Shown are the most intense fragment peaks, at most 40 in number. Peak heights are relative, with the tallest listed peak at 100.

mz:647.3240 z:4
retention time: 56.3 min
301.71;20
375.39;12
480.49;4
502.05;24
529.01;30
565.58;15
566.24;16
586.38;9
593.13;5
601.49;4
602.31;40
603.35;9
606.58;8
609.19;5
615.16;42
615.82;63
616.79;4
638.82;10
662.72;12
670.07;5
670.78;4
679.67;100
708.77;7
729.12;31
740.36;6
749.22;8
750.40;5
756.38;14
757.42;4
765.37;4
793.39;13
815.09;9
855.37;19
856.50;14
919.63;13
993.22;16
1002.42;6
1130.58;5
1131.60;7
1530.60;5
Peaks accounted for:
301.71 → y5++
375.39 → y6++
480.49 → y8++
502.05 → b6++
529.01 → y9++
586.38 → y10++
593.13 → b3
602.31 → y5
603.35 → y5 iso1
615.16 → b8++
679.67 → y12++
708.77 → b10++
729.12 → y13++
740.36 → b4
749.22 → y6
750.40 → y6 iso1
793.39 → y14++
855.37 → b5
919.63 → b14++
993.22 → b15++
1002.42 → b6
1130.58 → b7
1530.60 → b11
Possible identities:
1. [TMT6plex]-TVYFDFQVGEDPPLFPSENR - confident
Mods: a TMT 6/10/11-plex tag on the N-terminus | Theoretical neutral mass: 2585.2641 Da | Share of listed intensity explained: 68% | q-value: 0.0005 | Observed mass: 2585.267 Da

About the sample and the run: The sample was prepared from Homo sapiens. Lysates reduced (TCEP), alkylated (iodoacetamide), SP3 on-bead Lys-C/trypsin digestion, TMT labelling, pooling, high-pH reversed-phase fractionation into 24 fractions; LC-MS/MS with FAIMS on Orbitrap Fusion. The protein sample was treated with trypsin for digestion. MS/MS on Orbitrap Fusion, fragmentation by CID. Fragment m/z values are accurate only to about 0.5.